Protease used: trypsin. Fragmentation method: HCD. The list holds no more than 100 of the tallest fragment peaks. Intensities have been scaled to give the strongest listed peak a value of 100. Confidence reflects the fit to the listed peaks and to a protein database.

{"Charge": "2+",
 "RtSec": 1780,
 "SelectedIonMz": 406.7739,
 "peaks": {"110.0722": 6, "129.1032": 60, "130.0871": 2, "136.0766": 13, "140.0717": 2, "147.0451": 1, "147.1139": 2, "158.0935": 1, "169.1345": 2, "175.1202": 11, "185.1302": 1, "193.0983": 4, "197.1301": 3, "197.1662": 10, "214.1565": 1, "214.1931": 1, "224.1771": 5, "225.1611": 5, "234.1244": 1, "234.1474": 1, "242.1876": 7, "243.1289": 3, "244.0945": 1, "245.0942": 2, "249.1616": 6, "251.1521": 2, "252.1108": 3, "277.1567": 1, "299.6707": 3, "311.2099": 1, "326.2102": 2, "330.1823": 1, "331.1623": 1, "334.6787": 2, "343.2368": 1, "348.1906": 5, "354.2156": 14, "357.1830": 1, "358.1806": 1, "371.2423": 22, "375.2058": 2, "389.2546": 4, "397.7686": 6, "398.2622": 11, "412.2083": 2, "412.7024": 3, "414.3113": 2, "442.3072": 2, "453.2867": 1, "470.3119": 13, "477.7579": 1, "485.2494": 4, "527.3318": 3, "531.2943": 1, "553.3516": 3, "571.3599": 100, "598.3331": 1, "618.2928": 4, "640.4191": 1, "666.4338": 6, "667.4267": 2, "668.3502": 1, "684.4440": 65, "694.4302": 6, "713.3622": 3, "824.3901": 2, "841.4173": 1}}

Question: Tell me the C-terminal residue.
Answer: Arginine (R).

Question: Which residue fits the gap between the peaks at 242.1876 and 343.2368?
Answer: Gap 101.0492: threonine (T), residue mass 101.0477.

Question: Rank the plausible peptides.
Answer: KLTVPVR
Chance of being right: 99%

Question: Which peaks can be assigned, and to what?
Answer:
175.12: y1
371.24: y3
470.31: y4
571.36: y5
684.44: y6
242.19: b2
343.24: b3
442.31: b4
158.09: y1-NH3
354.22: y3-NH3
453.29: y4-NH3
553.35: y5-H2O
666.43: y6-H2O
224.18: b2-H2O
225.16: b2-NH3
326.21: b3-NH3
214.19: a2
414.31: a4
397.77: parent-H2O 2+
398.26: parent-NH3 2+
169.13: int VP-CO
197.13: int VP

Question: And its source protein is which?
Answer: Chondroitin sulfate synthase 3 (CHSY3, Q70JA7), residues 552 to 558.

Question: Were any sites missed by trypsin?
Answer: The missed-cleavage count is 1, with no cut after K1.

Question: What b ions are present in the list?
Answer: b2, b3 and b4.

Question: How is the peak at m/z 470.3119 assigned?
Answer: m/z 470.3119 is identified as y4, representing the last 4 residues (VPVR), charge 1+.